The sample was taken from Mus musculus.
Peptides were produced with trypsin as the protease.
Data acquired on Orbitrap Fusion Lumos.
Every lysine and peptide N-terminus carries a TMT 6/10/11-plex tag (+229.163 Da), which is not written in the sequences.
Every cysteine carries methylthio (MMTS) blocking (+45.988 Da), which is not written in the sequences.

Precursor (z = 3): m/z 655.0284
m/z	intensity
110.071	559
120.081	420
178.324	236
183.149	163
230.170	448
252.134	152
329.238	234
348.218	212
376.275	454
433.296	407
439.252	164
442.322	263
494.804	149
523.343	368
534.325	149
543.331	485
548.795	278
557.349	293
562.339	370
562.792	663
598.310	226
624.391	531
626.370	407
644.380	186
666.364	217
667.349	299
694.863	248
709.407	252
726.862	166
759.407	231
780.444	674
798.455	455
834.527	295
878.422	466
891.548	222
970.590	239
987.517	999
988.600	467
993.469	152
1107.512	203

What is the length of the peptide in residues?
The peptide is 14 residues long.

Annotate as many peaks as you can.
376.275 y1 +K, 523.343 y2 +F, 624.391 y3 +T, 834.527 y5 +PI, 891.548 y6 +G, 988.600 y7 +P, 494.804 y7++, 543.331 y8++ +P, 329.238 b1 +V, 442.322 b2 +L, 557.349 b3 +D, 878.422 b6 +S[Phospho]PG, 970.590 y7-H2O, 534.325 y8-H2O++, 694.863 y11-H2O++, 626.370 b4-H3PO4, 780.444 b6-H3PO4, 252.134 PGP internal, 120.081 immonium F, 230.170 cleaved tag

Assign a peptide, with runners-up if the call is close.
VLDS[Phospho]PGPPGPITFK
How sure: very high, 99%
Close rivals: nothing close

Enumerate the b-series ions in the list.
b1, b2, b3 and b6.

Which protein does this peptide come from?
Titin (Ttn, A2ASS6), residues 30234 to 30247.

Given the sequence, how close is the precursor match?
m/z calculated: 655.0284. Resulting error: 0.0 ppm.

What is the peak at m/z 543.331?
Ion: y8++. m/z: 543.331. Corresponds to the last 8 residues (PPGPITFK), charge 2+.